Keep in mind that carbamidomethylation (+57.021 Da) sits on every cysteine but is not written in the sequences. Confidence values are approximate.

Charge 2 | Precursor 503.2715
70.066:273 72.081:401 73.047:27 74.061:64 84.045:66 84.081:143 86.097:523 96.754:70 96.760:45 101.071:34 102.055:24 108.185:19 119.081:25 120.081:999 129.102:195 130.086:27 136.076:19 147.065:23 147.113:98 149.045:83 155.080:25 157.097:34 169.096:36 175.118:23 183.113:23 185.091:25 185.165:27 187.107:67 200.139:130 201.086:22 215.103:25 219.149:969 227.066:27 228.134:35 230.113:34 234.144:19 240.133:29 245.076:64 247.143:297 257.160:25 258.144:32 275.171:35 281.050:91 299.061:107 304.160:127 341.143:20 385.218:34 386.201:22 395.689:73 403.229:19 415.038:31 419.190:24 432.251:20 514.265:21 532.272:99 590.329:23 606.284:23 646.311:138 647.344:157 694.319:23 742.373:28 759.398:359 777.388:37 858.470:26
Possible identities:
- FVLNEQQK (almost certain, 99%)
Molecular formula: C45H72N12O14
Intensity explained: 72%
Bonds covered: 7 of 7
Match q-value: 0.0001
Order not fixed by the main ion series: none
Interpreted peaks:
70.066:273 [?] 72.081:401 [immonium V] 73.047:27 [?] 74.061:64 [?] 84.045:66 [immonium E-H2O] 84.081:143 [immonium K-NH3] 86.097:523 [immonium L/I] 96.754:70 [?] 96.760:45 [?] 101.071:34 [immonium Q] 102.055:24 [immonium E] 108.185:19 [?] 119.081:25 [?] 120.081:999 [immonium F] 129.102:195 [y1-H2O] 130.086:27 [y1-NH3] 136.076:19 [?] 147.065:23 [?] 147.113:98 [y1] 149.045:83 [?] 155.080:25 [?] 157.097:34 [?] 169.096:36 [?] 175.118:23 [?] 183.113:23 [?] 185.091:25 [?] 185.165:27 [?] 187.107:67 [?] 200.139:130 [internal LN-CO] 201.086:22 [?] 215.103:25 [?] 219.149:969 [a2] 227.066:27 [?] 228.134:35 [internal LN] 230.113:34 [?] 234.144:19 [?] 240.133:29 [?] 245.076:64 [?] 247.143:297 [b2] 257.160:25 [y2-H2O] 258.144:32 [y2-NH3] 275.171:35 [y2] 281.050:91 [?] 299.061:107 [?] 304.160:127 [?] 341.143:20 [?] 385.218:34 [y3-H2O] 386.201:22 [y3-NH3] 395.689:73 [?] 403.229:19 [y3] 415.038:31 [?] 419.190:24 [?] 432.251:20 [?] 514.265:21 [y4-H2O] 532.272:99 [y4] 590.329:23 [?] 606.284:23 [?] 646.311:138 [y5] 647.344:157 [?] 694.319:23 [?] 742.373:28 [y6-NH3] 759.398:359 [y6] 777.388:37 [?] 858.470:26 [y7]

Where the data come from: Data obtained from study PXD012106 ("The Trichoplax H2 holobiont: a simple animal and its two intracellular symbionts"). The sample analysed here came from Trichoplax sp. H2. Sample details: material: whole animals. Digest: trypsin. Note that the data were acquired on Q Exactive with HCD fragmentation.